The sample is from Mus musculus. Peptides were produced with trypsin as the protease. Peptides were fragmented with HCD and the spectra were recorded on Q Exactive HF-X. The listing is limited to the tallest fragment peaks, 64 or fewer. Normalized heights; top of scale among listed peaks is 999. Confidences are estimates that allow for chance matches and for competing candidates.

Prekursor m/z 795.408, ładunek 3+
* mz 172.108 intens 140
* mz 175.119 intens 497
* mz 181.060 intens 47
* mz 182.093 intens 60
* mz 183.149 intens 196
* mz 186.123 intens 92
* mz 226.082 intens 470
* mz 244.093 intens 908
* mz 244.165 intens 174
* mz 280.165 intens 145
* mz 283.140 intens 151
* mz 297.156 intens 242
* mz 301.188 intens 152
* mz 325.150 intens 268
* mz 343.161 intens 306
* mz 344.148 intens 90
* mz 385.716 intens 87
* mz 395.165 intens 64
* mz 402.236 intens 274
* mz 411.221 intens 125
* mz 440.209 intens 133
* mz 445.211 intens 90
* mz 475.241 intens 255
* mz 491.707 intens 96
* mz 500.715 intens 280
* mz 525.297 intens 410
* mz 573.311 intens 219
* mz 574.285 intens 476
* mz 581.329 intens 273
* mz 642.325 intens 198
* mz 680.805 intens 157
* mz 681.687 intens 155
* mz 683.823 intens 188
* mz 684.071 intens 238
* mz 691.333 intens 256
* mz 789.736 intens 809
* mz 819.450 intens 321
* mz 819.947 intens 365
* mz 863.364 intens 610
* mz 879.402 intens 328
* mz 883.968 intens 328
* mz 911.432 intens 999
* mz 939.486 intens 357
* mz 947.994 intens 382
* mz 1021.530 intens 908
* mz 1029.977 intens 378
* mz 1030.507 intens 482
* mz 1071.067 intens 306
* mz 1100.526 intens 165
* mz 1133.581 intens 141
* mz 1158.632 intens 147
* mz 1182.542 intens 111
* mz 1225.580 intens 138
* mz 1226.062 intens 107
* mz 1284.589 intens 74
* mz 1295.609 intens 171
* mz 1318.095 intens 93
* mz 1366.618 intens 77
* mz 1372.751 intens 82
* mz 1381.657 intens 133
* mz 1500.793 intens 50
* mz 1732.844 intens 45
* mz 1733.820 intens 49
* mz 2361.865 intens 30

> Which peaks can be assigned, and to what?
ion	m/z
y2 +PK	244.17
y3 +G	301.19
y4 +T	402.24
y10	1158.63
y12 +TL	1372.75
y14 2+ +HQ	819.45
y15 2+ +E	883.97
y16 2+ +Q	947.99
y17 2+ +F	1021.53
y18 2+ +V	1071.07
b2 +EN	244.09
b3 +V	343.16
y16-NH3 2+	939.49
b2-H2O	226.08
b3-H2O	325.15
prec-NH3 3+	789.74
internal-QEH	395.17
y14 2+ isotope	819.95

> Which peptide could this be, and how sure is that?
- ENVFQEHQTLKEKELETGPK (almost certain)

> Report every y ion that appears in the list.
y2, y3, y4, y10, y12, y14, y15, y16, y17 and y18.

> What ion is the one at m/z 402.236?
That's y4 at m/z 402.236, in other words the last 4 residues (TGPK), charge 1+.

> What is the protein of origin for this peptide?
Src substrate cortactin (Cttn, Q60598), residues 60 to 79.